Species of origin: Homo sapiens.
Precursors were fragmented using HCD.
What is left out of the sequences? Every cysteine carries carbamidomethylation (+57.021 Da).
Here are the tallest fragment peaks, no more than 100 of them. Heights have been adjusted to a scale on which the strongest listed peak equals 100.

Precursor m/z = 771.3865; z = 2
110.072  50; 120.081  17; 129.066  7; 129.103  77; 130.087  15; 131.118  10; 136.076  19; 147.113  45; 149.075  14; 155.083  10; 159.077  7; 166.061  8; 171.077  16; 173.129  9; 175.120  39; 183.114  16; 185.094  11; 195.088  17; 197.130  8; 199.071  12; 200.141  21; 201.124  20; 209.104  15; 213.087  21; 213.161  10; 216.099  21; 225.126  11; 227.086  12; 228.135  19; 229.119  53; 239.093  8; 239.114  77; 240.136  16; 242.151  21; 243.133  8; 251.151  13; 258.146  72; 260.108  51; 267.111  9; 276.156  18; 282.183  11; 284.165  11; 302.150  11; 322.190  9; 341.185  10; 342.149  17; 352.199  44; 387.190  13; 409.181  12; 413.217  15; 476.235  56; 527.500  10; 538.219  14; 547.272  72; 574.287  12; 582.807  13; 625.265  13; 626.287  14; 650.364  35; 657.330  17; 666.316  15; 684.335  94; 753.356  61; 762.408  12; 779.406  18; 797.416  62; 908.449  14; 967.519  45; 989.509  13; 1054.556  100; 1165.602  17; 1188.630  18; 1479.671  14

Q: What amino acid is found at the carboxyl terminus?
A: Lysine, symbol K.

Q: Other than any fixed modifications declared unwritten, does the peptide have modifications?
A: None to report.

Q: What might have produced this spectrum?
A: LDMQSGIIHAAEEK
Reliability: 0.99

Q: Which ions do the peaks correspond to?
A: y10 (1054.556); y6 (684.335); y1-H2O (129.103); y2-H2O (258.146); y5 (547.272); y7 (797.416); y4 (476.235); b2 (229.119); int(MQ) (260.108); imm H (110.072); y9 (967.519); y1 (147.113); int(QS) (216.099); a2 (201.124); y2 (276.156); y7-H2O (779.406); y12++ (657.330); b3-H2O (342.149); int(HA) (209.104); y1-NH3 (130.087); y6-H2O (666.316); y3-H2O (387.190); y11-H2O++ (582.807); int(IH) (251.151); int(HAAE) (409.181); int(IHA) (322.190)

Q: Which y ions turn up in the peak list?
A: y1, y2, y4, y5, y6, y7, y9, y10 and y12.

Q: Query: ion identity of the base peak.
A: m/z 1054.556 is identified as y10, representing the last 10 residues (SGIIHAAEEK), charge 1+.

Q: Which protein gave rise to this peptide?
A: 26S proteasome non-ATPase regulatory subunit 11 (PSMD11, O00231), residues 210 to 223.